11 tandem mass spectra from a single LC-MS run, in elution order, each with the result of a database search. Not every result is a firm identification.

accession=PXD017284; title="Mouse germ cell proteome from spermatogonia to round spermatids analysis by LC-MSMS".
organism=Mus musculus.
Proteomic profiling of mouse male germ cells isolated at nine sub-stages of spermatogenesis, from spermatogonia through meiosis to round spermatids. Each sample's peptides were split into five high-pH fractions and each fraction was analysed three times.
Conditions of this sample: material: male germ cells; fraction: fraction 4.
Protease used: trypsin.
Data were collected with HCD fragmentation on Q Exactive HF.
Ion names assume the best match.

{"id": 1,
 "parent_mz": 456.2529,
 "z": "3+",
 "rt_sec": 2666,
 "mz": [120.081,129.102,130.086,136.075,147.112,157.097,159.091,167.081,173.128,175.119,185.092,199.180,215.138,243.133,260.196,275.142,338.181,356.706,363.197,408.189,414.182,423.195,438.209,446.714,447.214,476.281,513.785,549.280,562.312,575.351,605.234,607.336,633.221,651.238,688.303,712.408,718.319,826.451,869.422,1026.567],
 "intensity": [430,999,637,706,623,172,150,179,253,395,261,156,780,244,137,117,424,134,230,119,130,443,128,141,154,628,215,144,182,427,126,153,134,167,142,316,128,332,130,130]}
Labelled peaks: 175.119 [y1 +R], 363.197 [y3 +ST], 476.281 [y4 +L], 575.351 [y5 +V], 712.408 [y6 +H], 356.706 [y6++], 826.451 [y7 +N], 1026.567 [y9 +SI], 513.785 [y9++], 562.312 [y10++ +P], 243.133 [b2 +IE], 215.138 [a2], 549.280 [internal PSINH]
Candidate sequences:
#1 IEPSINHVLSTR at M+1 99%

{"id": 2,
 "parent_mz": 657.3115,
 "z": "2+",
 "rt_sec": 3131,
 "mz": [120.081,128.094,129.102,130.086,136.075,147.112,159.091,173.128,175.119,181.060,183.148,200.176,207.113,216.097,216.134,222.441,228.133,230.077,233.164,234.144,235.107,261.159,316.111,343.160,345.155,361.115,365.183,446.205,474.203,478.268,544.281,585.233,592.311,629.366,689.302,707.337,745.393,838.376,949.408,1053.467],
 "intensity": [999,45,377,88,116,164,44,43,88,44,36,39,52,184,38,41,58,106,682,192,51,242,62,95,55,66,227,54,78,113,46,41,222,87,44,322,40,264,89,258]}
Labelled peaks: 147.112 [y1 +K], 234.144 [y2 +S], 365.183 [y3 +M], 478.268 [y4 +I], 592.311 [y5 +N], 707.337 [y6 +N[Deamidated]], 838.376 [y7 +M], 1053.467 [y9 +SQ], 261.159 [b2 +IF], 129.102 [y1-H2O], 130.086 [y1-NH3], 216.134 [y2-H2O], 949.408 [y8-NH3], 233.164 [a2], 207.113 [internal FS-CO], 216.097 [internal SQ], 228.133 [internal NI], 230.077 [internal N[Deamidated]N], 235.107 [internal FS], 343.160 [internal N[Deamidated]NI], 361.115 [internal MN[Deamidated]N], 446.205 [internal NIMS], 474.203 [internal MN[Deamidated]NI], 120.081 [immonium F]
Candidate sequences:
#1 IFSQMN[Deamidated]NIMSK 95%

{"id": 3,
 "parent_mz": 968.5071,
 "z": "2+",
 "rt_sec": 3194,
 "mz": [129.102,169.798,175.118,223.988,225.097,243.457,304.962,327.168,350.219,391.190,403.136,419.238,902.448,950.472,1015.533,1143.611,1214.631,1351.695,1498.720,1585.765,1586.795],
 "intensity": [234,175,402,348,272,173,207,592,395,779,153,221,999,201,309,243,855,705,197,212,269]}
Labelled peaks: 175.118 [y1 +R], 391.190 [y3 +SE], 902.448 [y8], 1015.533 [y9 +L], 1143.611 [y10 +Q], 1214.631 [y11 +A], 1351.695 [y12 +H], 1585.765 [y14 +SF], 350.219 [b3 +VLH], 419.238 [b4-H2O], 225.097 [internal HS]
Candidate sequences:
#1 VLHSFHAQLPVLSDSER at M+1 99%

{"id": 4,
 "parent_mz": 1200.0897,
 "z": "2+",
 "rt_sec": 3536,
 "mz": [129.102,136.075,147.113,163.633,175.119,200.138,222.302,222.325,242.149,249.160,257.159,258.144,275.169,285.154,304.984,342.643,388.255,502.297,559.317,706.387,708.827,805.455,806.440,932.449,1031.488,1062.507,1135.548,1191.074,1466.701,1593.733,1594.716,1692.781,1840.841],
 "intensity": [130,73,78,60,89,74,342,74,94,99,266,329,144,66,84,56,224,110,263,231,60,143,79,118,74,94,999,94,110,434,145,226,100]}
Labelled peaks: 147.113 [y1 +K], 275.169 [y2 +Q], 388.255 [y3 +L], 502.297 [y4 +N], 559.317 [y5 +G], 706.387 [y6 +F], 805.455 [y7 +V], 1466.701 [y13], 932.449 [b7], 1593.733 [b13], 1692.781 [b14 +V], 1062.507 [b18++], 129.102 [y1-H2O], 257.159 [y2-H2O], 258.144 [y2-NH3], 249.160 [a2], 1191.074 [precursor-NH3++], 242.149 [internal LQ], 285.154 [internal GNL], 136.075 [immonium Y]
Candidate sequences:
#1 YLQEQNRPYSAQDVFGNLQK at M+1 90%

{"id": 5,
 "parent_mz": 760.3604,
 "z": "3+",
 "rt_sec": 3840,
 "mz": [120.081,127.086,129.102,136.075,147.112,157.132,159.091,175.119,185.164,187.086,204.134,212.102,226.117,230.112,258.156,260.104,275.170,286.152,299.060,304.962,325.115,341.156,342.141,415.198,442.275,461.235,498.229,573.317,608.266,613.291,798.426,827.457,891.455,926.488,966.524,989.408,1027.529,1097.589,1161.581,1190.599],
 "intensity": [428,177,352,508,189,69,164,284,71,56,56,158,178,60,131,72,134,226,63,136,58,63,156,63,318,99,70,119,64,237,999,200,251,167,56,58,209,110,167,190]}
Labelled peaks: 175.119 [y1 +R], 442.275 [y4 +PGL], 573.317 [y5 +M], 798.426 [y7 +PQ], 926.488 [y8 +Q], 1027.529 [y9 +T], 1190.599 [y10 +Y], 286.152 [b2 +VW], 415.198 [b3 +E], 989.408 [b9], 258.156 [a2], 212.102 [internal TQ-H2O], 226.117 [internal QP], 230.112 [internal TQ], 260.104 [internal C[Carbamidomethyl]V], 136.075 [immonium Y], 159.091 [immonium W]
Candidate sequences:
#1 VWEAASGQC[Carbamidomethyl]VYTQPQMPGLR at M+1 99%

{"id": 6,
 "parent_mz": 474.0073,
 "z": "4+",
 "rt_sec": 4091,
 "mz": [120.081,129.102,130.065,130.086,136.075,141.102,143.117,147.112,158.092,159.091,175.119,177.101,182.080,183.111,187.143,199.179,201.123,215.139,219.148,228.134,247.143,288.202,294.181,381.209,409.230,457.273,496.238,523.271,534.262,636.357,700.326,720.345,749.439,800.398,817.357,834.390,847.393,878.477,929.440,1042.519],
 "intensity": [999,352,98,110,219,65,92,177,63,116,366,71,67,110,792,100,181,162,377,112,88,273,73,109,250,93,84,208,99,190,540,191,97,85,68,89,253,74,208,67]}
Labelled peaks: 175.119 [y1 +R], 409.230 [y3 +PH], 523.271 [y4 +N], 636.357 [y5 +L], 749.439 [y6 +L], 878.477 [y7 +E], 215.139 [b2 +TL], 158.092 [y1-NH3], 187.143 [a2], 228.134 [internal LN], 120.081 [immonium F]
Candidate sequences:
#1 TLGN[Deamidated]GRPFAVELLNPHR at M+1 90%

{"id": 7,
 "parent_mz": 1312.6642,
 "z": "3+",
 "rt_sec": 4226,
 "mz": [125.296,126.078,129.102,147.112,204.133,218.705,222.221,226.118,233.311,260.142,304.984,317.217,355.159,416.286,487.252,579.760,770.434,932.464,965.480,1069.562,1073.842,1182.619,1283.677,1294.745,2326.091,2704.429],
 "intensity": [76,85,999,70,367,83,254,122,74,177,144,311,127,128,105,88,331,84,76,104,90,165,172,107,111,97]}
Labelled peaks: 147.112 [y1 +K], 204.133 [y2 +G], 317.217 [y3 +I], 416.286 [y4 +V], 770.434 [y7 +PQE], 1182.619 [b10], 1283.677 [b11 +T], 129.102 [y1-H2O], 355.159 [internal PQE], 487.252 [internal PEFL]
Candidate sequences:
#1 VSMKPEFLHLTPGVQLETGGDHLGQQYNSPQEVIGK at M+2 60%

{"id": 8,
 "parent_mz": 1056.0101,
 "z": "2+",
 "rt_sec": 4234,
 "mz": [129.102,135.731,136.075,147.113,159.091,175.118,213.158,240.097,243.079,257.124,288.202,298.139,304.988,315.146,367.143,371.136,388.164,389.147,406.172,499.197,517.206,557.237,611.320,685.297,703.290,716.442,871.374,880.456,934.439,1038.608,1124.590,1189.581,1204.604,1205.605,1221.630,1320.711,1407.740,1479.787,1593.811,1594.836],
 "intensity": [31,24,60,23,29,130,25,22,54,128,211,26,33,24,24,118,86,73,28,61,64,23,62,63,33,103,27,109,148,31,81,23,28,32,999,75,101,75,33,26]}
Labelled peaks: 175.118 [y1 +R], 288.202 [y2 +I], 880.456 [y8], 1124.590 [y10 +PF], 1221.630 [y11 +P], 611.320 [y11++], 1320.711 [y12 +V], 1407.740 [y13 +S], 1593.811 [y14 +W], 389.147 [b3 +EMQ], 517.206 [b4 +Q], 703.290 [b5 +W], 1204.604 [y11-NH3], 243.079 [b2-H2O], 371.136 [b3-H2O], 499.197 [b4-H2O], 871.374 [b7-H2O], 257.124 [internal QQ], 315.146 [internal QW], 388.164 [internal MQQ], 159.091 [immonium W], 1205.605 [y11-NH3 M+1]
Candidate sequences:
#1 EMQQWSVPPFPVSGHDIR at M+1 99%

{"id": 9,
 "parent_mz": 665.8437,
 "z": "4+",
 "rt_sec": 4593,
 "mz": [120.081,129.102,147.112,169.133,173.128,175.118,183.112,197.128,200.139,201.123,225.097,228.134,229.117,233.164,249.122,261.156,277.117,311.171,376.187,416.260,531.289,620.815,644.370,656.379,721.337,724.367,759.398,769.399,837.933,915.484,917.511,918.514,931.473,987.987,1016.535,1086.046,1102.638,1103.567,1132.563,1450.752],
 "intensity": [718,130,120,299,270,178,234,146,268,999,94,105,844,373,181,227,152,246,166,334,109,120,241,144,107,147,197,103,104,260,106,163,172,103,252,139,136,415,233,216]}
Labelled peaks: 175.118 [y1 +R], 416.260 [y3 +LQ], 531.289 [y4 +D], 644.370 [y5 +I], 759.398 [y6 +D], 915.484 [y8 +GV], 1016.535 [y9 +T], 1103.567 [y10 +S], 620.815 [y11++ +H], 1450.752 [y13 +PL], 769.399 [y14++ +S], 837.933 [y15++ +H], 987.987 [y17++ +NW], 1086.046 [y19++ +PV], 724.367 [y19+++], 229.117 [b2 +VE], 376.187 [b3 +F], 201.123 [a2], 169.133 [internal PV-CO], 197.128 [internal PV], 225.097 [internal HS], 233.164 [internal FL-CO], 249.122 [internal EF-CO], 261.156 [internal FL], 277.117 [internal EF], 311.171 [internal PVN], 721.337 [internal PVNWHS], 120.081 [immonium F]
Candidate sequences:
#1 VEFLPVNWHSPLHSTGVDIDLQR at M+1 99%

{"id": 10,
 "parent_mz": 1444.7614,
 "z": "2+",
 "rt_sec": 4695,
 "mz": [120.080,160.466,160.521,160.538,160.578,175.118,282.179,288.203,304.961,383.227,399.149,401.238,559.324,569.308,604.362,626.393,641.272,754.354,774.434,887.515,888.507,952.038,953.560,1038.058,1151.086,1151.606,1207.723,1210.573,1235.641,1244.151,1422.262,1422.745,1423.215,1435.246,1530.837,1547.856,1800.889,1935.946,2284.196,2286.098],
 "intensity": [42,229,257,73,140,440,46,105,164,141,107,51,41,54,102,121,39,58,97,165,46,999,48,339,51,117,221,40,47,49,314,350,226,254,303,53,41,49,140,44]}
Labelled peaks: 175.118 [y1 +R], 288.203 [y2 +L], 626.393 [y6], 1207.723 [y12], 1547.856 [y15 +PNE], 774.434 [y15++], 887.515 [y17++ +LL], 952.038 [y18++ +E], 1038.058 [y20++ +GD], 1244.151 [y23++ +WPE], 401.238 [b4], 1530.837 [y15-NH3], 2284.196 [y22-NH3], 1235.641 [y23-NH3++], 282.179 [b3-H2O], 383.227 [b4-H2O], 569.308 [b5-H2O], 1435.246 [precursor-H2O++], 399.149 [internal PEGD], 641.272 [internal PEGDEL]
Candidate sequences:
#1 LSVTWPEGDELLPNEVRPAGTPIGALR at M+1 90%

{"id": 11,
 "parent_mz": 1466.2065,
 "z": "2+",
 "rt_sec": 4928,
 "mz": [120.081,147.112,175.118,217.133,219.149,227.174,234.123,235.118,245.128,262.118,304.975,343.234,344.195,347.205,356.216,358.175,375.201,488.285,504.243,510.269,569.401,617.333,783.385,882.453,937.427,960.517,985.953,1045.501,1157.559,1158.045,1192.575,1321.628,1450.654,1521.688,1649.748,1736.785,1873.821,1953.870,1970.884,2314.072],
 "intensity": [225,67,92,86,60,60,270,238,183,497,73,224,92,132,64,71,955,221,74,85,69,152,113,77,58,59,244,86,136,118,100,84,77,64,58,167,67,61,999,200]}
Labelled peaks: 175.118 [y1 +R], 347.205 [y3 +AT], 510.269 [y4 +Y], 783.385 [y6 +C[Carbamidomethyl]I], 882.453 [y7 +V], 1045.501 [y8 +Y], 1192.575 [y9 +F], 1321.628 [y10 +E], 1450.654 [y11 +E], 1521.688 [y12 +A], 1649.748 [y13 +Q], 1736.785 [y14 +S], 1873.821 [y15 +H], 937.427 [y15++], 1970.884 [y16 +P], 985.953 [y16++], 2314.072 [y19 +PFV], 1157.559 [y19++], 262.118 [b2 +NF], 375.201 [b3 +L], 488.285 [b4 +I], 617.333 [b5 +E], 960.517 [b8 +PFV], 1953.870 [y16-NH3], 358.175 [b3-NH3], 234.123 [a2], 217.133 [internal PF-CO], 227.174 [internal LI], 235.118 [internal PH], 245.128 [internal PF], 344.195 [internal PFV], 356.216 [internal LIE], 120.081 [immonium F]
Candidate sequences:
#1 NFLIEPFVPHSQAEEFYVC[Carbamidomethyl]IYATR at M+1 99%